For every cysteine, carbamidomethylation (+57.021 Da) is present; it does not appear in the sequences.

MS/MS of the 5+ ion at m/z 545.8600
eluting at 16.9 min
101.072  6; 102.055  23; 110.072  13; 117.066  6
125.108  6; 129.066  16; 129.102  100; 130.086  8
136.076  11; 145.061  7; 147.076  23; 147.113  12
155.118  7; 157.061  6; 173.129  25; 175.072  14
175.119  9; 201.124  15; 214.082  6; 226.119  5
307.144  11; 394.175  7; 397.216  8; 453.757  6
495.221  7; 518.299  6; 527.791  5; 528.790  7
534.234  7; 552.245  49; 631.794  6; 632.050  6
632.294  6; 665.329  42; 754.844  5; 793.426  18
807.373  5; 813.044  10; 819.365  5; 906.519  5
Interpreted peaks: 102.06 = immonium E | 117.07 = int SG-CO | 129.10 = y1-H2O | 130.09 = y1-NH3 | 145.06 = int SG | 147.08 = int SS-CO | 147.11 = y1 | 157.06 = int SS-H2O | 173.13 = a2 | 175.07 = int SS | 201.12 = b2 | 307.14 = y2 | 394.18 = y3 | 397.22 = y7²⁺ | 453.76 = y8²⁺ | 495.22 = y4 | 534.23 = y5-H2O | 552.25 = y5 | 665.33 = y6 | 754.84 = y13²⁺ | 793.43 = y7 | 813.04 = y21³⁺ | 819.37 = y14²⁺
ID: LSSGNEENKKEEDNDEIKIGTSCK via the M+1 peak
Probability: 0.90
Intensity explained: 77%; Organism: Homo sapiens; Observed mass: 2724.264 Da (M+1 peak)

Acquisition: The biological material was derived from Homo sapiens. Experimental condition: material: breast tumor biopsy tissue; clinical group: breast adenocarcinoma. Cleavage enzyme: trypsin. The fragments were produced by HCD.